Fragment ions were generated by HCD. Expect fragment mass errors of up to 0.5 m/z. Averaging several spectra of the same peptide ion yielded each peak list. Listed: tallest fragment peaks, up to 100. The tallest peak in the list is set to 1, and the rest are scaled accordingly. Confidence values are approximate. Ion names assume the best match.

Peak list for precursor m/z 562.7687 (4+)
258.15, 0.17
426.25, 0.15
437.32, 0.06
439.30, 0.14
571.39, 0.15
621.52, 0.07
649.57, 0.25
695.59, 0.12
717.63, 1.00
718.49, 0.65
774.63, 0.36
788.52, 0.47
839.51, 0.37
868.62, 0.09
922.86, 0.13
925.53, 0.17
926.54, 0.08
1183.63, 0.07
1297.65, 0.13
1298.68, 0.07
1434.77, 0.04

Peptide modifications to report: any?
No, none to report.

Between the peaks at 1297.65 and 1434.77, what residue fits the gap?
The interval measures 137.12 and matches histidine (H), residue mass 137.06.

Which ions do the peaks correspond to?
b3 (258.15) | y4-NH3 (439.30) | y15 3+ (621.52) | y11 2+ (649.57) | y6 or y12 2+ (717.63) | y13 2+ (774.63) | y7 (788.52) | b14 2+ (839.51) | y15-H2O 2+ or y15-NH3 2+ (922.86) | y8 (925.53) | y8 isotope (926.54) | y10 (1183.63) | y11 (1297.65) | y11 isotope (1298.68) | y12 (1434.77)

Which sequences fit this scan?
#1 ASVEQWLHNEEHAFNPPSR [99%]

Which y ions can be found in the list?
y7, y8, y10, y11, y12, y13 and y15.

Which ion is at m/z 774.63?
Peak at m/z 774.63, assigned y13 2+: the last 13 residues (LHNEEHAFNPPSR), charge 2+.